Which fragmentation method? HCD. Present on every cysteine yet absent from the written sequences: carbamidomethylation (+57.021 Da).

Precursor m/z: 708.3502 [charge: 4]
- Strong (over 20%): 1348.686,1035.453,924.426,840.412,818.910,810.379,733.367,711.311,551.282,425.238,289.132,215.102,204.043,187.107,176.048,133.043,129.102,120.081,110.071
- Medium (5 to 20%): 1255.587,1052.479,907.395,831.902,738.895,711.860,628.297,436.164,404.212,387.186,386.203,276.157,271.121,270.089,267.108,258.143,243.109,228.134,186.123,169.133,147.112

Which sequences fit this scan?
1. [Carbamyl]-CKPVNTFVHEPLVDVQNVCFQEK, confident

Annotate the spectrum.
  110.071 Imm-H
  120.081 Imm-F
  129.102 y1-H2O
  133.043 Imm-C(cam)
  147.112 y1
  176.048 a1
  204.043 b1
  215.102 b3^2
  228.134 int. VQ
  243.109 int. QN
  258.143 y2-H2O
  267.108 int. HE
  276.157 y2
  386.203 y3-H2O
  387.186 y3-NH3
  404.212 y3
  425.238 int. PLVD
  436.164 int. CFQ
  551.282 y4
  628.297 b10^2
  711.311 y5
  733.367 b12^2
  810.379 y6
  831.902 b14-NH3^2
  840.412 b14^2
  907.395 y7-NH3
  924.426 y7
  1035.453 y8-NH3
  1052.479 y8
  1255.587 b10

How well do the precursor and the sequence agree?
Using the theoretical m/z of 708.3467, one obtains an error of +4.9 ppm.

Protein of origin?
Ribonuclease pancreatic (RNASE1, P07998), residues 68 to 90.